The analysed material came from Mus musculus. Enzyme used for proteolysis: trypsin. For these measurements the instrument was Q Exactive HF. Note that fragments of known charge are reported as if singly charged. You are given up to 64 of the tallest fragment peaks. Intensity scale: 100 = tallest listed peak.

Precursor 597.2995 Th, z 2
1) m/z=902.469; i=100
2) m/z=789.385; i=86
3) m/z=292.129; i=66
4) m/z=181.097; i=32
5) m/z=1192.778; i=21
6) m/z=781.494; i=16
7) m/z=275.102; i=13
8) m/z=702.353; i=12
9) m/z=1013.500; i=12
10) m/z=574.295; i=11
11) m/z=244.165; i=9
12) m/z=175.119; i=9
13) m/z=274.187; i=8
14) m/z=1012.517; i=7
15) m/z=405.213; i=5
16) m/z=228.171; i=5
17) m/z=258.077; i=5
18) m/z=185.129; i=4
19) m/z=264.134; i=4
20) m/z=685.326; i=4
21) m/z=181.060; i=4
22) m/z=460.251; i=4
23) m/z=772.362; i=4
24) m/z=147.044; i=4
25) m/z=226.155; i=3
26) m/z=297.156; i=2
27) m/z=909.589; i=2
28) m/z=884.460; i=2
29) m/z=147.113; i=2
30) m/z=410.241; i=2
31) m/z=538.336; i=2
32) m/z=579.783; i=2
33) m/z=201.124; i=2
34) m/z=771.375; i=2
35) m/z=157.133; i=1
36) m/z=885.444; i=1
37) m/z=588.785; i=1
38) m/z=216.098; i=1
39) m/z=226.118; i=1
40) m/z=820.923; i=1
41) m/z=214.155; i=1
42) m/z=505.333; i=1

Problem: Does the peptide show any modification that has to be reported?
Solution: The answer is no.

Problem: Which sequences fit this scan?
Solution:
  YQISQNGEVR (confidence 99%)

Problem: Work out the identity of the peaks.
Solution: 175.119 -> y1, 201.124 -> internal-IS, 216.098 -> internal-SQ, 264.134 -> a2, 274.187 -> y2, 275.102 -> b2-17, 292.129 -> b2, 405.213 -> b3, 460.251 -> y4, 574.295 -> y5, 588.785 -> precursor-17(2+), 685.326 -> y6-17, 702.353 -> y6, 771.375 -> y7-18, 772.362 -> y7-17, 789.385 -> y7, 884.460 -> y8-18, 885.444 -> y8-17, 902.469 -> y8, 1012.517 -> y9-18, 1013.500 -> y9-17

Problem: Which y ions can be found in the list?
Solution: y1, y2, y4, y5, y6, y7 and y8.